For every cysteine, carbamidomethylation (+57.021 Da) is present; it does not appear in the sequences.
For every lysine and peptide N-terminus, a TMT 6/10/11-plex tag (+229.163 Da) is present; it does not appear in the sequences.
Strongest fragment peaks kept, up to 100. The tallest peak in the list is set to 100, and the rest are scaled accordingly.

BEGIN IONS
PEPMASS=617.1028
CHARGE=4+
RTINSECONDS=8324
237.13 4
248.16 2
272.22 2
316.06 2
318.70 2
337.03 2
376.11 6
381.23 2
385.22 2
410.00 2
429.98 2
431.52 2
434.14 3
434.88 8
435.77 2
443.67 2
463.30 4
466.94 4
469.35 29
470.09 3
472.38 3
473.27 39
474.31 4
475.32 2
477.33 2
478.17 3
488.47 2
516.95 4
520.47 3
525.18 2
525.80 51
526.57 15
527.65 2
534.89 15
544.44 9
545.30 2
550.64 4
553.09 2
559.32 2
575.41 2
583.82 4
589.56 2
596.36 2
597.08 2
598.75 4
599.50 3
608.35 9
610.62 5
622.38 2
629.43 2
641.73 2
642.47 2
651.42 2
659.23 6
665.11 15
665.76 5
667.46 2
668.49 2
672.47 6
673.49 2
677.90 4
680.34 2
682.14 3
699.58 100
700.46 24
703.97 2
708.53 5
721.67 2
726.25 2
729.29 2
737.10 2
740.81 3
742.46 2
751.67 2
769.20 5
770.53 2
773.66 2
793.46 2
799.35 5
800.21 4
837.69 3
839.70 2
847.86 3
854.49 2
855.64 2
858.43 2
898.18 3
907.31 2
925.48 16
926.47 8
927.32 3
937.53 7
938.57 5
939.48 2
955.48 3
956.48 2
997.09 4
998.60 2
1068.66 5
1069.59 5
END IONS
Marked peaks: b6++ or y6-H2O++ at 434.88 | y2+ at 473.27 | y2+ iso1 at 474.31 | b8++ at 534.89 | y3+ at 544.44 | y3+ iso1 at 545.30 | y4+ at 672.47 | y4+ iso1 at 673.49 | y11++ at 699.58 | b7-H2O+ at 937.53 | b7-H2O+ iso1 at 938.57 | b7+ at 955.48 | b8+ at 1068.66
Best match: VPDVEVSLPSVEVDVQAPK (high)
Mods: only the fixed ones; Calculated monoisotopic mass: 2464.3831 Da; Error: -0.4 ppm; Intensity explained: 35%; Residues the ladder does not order: V1-S7, P9-V15, P18-K19

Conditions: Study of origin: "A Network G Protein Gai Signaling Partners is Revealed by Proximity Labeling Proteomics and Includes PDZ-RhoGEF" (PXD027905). The sample under study is from Homo sapiens. The study used BioID2 proximity labeling in intact cells to find proteins that selectively interact with the GTP-bound (active) form of Gαi1. Biotinylated proteins from cells expressing BioID2-tagged Gαi1 constructs, including a constitutively active mutant, were compared by TMT 10-plex quantitative proteomics. All conditions are multiplexed in one pooled, fractionated sample. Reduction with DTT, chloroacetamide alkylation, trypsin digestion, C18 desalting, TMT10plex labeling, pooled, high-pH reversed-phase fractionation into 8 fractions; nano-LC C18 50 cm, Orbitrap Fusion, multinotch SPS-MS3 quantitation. Protease for the digest: trypsin. Spectra were recorded on Orbitrap Fusion using CID fragmentation. Low-resolution MS/MS; allow 0.5 m/z on fragment masses.